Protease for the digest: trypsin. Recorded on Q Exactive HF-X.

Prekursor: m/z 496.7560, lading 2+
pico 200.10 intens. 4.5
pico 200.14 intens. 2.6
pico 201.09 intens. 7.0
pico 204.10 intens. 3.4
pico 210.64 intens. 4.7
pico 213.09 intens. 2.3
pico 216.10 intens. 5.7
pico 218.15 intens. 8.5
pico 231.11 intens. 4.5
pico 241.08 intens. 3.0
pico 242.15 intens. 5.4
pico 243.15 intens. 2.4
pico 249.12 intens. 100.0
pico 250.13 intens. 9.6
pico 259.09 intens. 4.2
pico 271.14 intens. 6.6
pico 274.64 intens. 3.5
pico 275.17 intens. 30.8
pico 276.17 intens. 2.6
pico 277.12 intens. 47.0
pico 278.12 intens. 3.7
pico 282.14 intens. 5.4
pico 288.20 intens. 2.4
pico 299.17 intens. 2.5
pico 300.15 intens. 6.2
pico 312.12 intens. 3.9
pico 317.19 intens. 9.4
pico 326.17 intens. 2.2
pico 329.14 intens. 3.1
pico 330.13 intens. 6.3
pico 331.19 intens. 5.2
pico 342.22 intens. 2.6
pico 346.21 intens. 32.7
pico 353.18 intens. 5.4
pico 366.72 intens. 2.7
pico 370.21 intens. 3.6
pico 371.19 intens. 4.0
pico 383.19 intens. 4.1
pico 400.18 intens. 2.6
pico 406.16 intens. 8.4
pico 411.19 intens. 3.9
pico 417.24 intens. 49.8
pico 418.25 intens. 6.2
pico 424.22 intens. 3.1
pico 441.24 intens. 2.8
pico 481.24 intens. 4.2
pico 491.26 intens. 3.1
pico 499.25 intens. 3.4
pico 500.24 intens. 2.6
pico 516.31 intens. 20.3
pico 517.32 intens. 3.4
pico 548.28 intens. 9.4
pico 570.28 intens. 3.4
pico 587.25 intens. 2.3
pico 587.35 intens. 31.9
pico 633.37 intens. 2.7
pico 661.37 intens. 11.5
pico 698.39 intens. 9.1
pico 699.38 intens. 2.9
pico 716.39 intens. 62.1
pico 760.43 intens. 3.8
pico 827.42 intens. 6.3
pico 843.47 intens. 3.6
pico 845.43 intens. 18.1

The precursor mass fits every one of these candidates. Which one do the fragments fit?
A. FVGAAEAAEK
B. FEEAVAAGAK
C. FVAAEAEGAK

B, peptide FEEAVAAGAK. Matched b and y fragment ions: 1 for A, 10 for B and 3 for C.

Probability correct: 99%
Peak labels: 249.12: a2+, 716.39: y8+, 417.24: y5+, 277.12: b2+, 346.21: y4+, 587.35: y7+, 275.17: y3+, 516.31: y6+, 845.43: y9+, 698.39: y8-H2O+, 218.15: y2+, 406.16: b3+, 271.14: AAGA internal, 827.42: y9-H2O+, 330.13: EEA internal, 242.15: AVA internal, 259.09: EE internal, 371.19: EAVA internal, 312.12: EEA-H2O internal, 241.08: EE-H2O internal, 699.38: y8-NH3+, 200.14: y2-H2O+, 299.17: VAAG internal